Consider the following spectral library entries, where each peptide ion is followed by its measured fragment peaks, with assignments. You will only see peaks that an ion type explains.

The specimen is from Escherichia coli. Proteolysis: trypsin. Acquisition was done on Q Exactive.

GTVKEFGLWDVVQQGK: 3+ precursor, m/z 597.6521
> 159.092 100 W immonium;
> 773.415 59 y7;
> 559.319 53 y5;
> 832.457 45 b8;
> 658.389 38 y6;
> 460.251 31 y4;
> 719.372 28 b7;
> 332.193 25 y3;
> 443.224 25 y4-NH3;
> 302.113 22 int(WD);
> 1133.560 19 b10;
> 129.102 17 y1-H2O;
> 959.495 17 y8;
> 442.241 16 y4-H2O;
> 173.128 15 int(TV-CO);
> 315.165 15 y3-NH3;
> 187.108 13 y2-NH3;
> 314.182 13 y3-H2O;
> 204.134 10 y2;
> 814.447 10 b8-H2O;
> 472.239 9 y8-NH3++ 13C;
> 471.737 9 y8-NH3++;
> 257.124 9 int(QQ);
> 228.134 9 int(VQ);
> 240.134 9 b3-H2O;
> 120.081 8 F immonium;
> 356.194 7 int(VQQ);
> 804.461 7 a8;
> 509.772 6 b9++;
> 147.113 6 y1;
> 186.124 6 y2-H2O;
> 497.271 6 b5-H2O;
> 515.283 6 b5;
> 314.146 6 int(QQG);
> 701.362 5 b7-H2O;
> 159.076 5 b2;
> 386.240 5 b4;
> 201.123 5 int(TV);
> 131.081 5 a2;
> 215.102 5 int(DV);
> 662.350 5 b6;
> 785.401 4 b14-H2O++;
> 368.229 4 b4-H2O;
> 334.140 4 int(EFG);
> 258.145 4 b3;
> 314.169 4 int(DVV)
Chance of being right: 99%

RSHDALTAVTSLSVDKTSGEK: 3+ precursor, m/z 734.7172
> 382.196 100 b7-H2O++;
> 426.720 83 b8++;
> 950.479 81 y9;
> 417.715 75 b8-H2O++;
> 852.433 67 b8;
> 1251.642 51 y12;
> 391.201 46 b7++;
> 1150.594 39 y11;
> 476.255 33 b9++;
> 764.382 30 y7;
> 517.774 28 b10-H2O++;
> 863.449 25 y8;
> 561.288 24 b11-H2O++;
> 649.352 23 y6;
> 1063.564 20 y10;
> 567.264 20 b5;
> 680.348 19 b6;
> 496.227 18 b4;
> 521.257 18 y5;
> 526.778 17 b10++;
> 340.677 16 b6++;
> 626.325 15 y12++;
> 781.393 15 b7;
> 1121.574 14 b11-H2O;
> 532.284 13 y10++;
> 284.135 12 b5++;
> 420.208 11 y4;
> 575.801 11 y11++;
> 129.102 10 y1-H2O;
> 824.440 10 a8;
> 248.616 10 b4++;
> 1350.708 9 y13;
> 147.113 8 y1;
> 475.743 8 y9++;
> 728.712 8 precursor-H2O+++;
> 675.858 7 y13++;
> 1052.547 7 b10;
> 503.246 7 y5-H2O;
> 171.076 6 int(TS-H2O);
> 932.468 6 y9-H2O;
> 1234.634 6 y12-H2O 13C;
> 130.086 6 y1-NH3;
> 763.381 6 b7-H2O;
> 1233.638 6 y12-H2O;
> 666.851 5 y13-H2O++;
> 276.155 5 y2;
> 189.086 5 int(TS);
> 173.092 4 int(TA)
Chance of being right: 99%

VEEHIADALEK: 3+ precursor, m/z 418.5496
> 110.072 100 H immonium;
> 129.102 53 y1-H2O;
> 147.113 51 y1;
> 130.086 48 y1-NH3;
> 646.341 47 y6;
> 378.141 47 int(EEH-H2O);
> 448.745 41 y8++;
> 258.145 40 y2-H2O;
> 396.151 39 int(EEH);
> 577.788 34 y10++;
> 102.055 32 E immonium;
> 201.123 32 a2;
> 759.424 30 y7;
> 267.109 29 int(EH);
> 568.783 28 y10-H2O++;
> 276.155 25 y2;
> 249.098 23 int(EH-H2O);
> 223.155 23 int(HI-CO);
> 460.276 20 y4;
> 258.109 18 int(ADA);
> 251.150 18 int(HI);
> 229.118 13 b2;
> 300.155 13 int(IAD);
> 157.134 10 int(IA-CO);
> 504.262 10 y9-H2O++;
> 371.193 10 int(IADA);
> 575.305 9 y5;
> 380.192 8 int(EHI);
> 509.237 7 int(EEHI);
> 896.484 7 y8;
> 389.239 7 y3;
> 362.182 7 int(EHI-H2O);
> 185.129 6 int(IA);
> 467.225 6 a4;
> 187.071 6 int(AD);
> 495.220 6 b4;
> 513.267 6 y9++;
> 865.406 5 b8;
> 437.215 5 int(HIAD);
> 239.114 4 int(EH-CO)
Chance of being right: 99%